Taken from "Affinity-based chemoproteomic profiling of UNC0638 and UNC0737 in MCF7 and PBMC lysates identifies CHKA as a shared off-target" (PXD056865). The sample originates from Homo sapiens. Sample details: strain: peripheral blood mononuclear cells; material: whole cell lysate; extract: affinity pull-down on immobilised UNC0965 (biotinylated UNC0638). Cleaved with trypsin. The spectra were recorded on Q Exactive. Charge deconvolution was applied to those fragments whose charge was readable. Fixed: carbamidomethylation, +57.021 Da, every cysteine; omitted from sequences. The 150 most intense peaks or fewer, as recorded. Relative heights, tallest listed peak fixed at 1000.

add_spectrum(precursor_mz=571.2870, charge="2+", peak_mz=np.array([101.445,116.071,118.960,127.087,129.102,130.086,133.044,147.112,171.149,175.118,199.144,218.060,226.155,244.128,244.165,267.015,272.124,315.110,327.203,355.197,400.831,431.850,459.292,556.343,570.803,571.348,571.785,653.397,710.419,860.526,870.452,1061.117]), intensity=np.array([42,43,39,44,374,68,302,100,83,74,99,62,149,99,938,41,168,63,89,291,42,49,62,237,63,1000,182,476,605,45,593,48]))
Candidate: DGVCGPPPSKK
ID confidence: firm
Modifications: only the fixed ones
Chemical formula: C48H80N14O16S
Bond coverage: 6 of 10
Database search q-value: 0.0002
Organism: Homo sapiens
Neutral mass: 1140.559 Da
Residues whose order the peaks leave open: D1-V3, P8-K10
Fragment assignments:
710.419: y7+
870.452: y8+
653.397: y6+
129.102: y1-H2O+
133.044: C(cam) immonium
556.343: y5+
272.124: b3+
147.112: y1+
244.128: a3+
327.203: y6++
130.086: y1-NH3+
315.110: CGP internal
218.060: CG internal
459.292: y4+